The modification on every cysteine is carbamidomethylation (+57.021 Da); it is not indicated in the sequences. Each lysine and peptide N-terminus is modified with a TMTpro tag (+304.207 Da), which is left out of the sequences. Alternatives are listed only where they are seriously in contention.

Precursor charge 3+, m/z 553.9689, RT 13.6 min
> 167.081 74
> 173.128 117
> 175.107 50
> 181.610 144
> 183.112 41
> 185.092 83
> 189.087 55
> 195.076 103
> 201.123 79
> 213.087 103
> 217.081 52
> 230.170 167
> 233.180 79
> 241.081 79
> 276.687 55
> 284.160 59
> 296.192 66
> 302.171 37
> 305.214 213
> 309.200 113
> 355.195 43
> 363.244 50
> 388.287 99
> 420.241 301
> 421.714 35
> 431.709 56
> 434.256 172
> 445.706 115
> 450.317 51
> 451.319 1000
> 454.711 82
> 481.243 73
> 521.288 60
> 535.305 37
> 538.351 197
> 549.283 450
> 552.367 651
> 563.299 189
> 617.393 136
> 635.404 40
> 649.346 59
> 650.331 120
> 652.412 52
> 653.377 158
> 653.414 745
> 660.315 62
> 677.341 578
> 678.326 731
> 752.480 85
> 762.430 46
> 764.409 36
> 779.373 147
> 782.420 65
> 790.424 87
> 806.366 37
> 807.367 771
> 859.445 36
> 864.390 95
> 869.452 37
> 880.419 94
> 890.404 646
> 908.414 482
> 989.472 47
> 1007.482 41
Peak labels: 451.319 (y1), 552.367 (y2), 276.687 (y2 2+), 653.414 (y3), 752.480 (y4), 420.241 (b1), 549.283 (b2), 678.326 (b3), 807.367 (b4), 908.414 (b5), 1007.482 (b6), 635.404 (y3-H2O), 660.315 (b3-H2O), 890.404 (b5-H2O), 989.472 (b6-H2O), 521.288 (a2), 650.331 (a3), 779.373 (a4), 880.419 (a5), 173.128 (int TV-CO), 183.112 (int TV-H2O), 201.123 (int TV), 284.160 (int TVT-H2O), 302.171 (int TVT), 305.214 (whole tag)
Possible sequences: {"DEEETVTTK": "99%"}
Modifications: only the fixed ones
Chemical formula: C58[13C]14H120N12[15N]4O27
Calculated mass: 1658.8860 Da
Share of listed intensity explained: 65%
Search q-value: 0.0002
Order not shown by the fragments: none

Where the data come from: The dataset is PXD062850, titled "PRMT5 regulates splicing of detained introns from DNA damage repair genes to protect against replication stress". Biological source: Homo sapiens. Experimental condition: material: Merkel cell carcinoma cells. Digested with trypsin. Fragmentation: HCD; instrument: Orbitrap Eclipse.